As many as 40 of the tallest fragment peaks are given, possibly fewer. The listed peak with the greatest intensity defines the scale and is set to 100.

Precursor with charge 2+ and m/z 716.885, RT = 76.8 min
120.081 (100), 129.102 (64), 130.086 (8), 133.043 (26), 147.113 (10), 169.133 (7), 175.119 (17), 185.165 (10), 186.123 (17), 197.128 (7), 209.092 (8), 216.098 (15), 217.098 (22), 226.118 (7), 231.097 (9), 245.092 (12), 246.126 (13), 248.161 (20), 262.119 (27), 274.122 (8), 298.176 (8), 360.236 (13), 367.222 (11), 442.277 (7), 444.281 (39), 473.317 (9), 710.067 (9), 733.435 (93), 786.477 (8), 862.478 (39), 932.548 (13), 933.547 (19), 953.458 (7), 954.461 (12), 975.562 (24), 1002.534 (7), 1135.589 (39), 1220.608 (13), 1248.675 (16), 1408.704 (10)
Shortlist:
1. IVSMDANFLPVAR	90%
Modifications: none
Elemental formula: C64H105N17O18S
Calculated mass: 1431.7544 Da
Intensity explained: 19%
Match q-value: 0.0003
Source protein: Alpha-2-macroglobulin (LOC127362918, A0A8P4G962)
Species: Dicentrarchus labrax
Precursor neutral mass: 1431.755 Da
Residues the ladder does not order: I1-V2, S3-M4, D5-L9, P10-A12
Labelled peaks: 120.081 immonium F, 175.119 y1, 1220.608 y11, 185.165 a2, 442.277 y4, 1002.534 y9
Likely also present: FNTEFTC(+57.02)LC(+57.02)IEPYIGKR (3+), giving 262.119 b2, 360.236 y3, 473.317 y4, 733.435 y6, 862.478 y7, 975.562 y8, 1135.589 y9, 1248.675 y10, 1408.704 y11

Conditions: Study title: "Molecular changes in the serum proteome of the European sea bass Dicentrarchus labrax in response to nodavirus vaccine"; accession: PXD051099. The material is from Dicentrarchus labrax. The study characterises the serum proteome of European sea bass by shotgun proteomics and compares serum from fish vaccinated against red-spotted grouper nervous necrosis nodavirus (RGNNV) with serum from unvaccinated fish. Sample conditions: material: blood serum. Cleaved with trypsin. Note that the instrument was Orbitrap Exploris 480.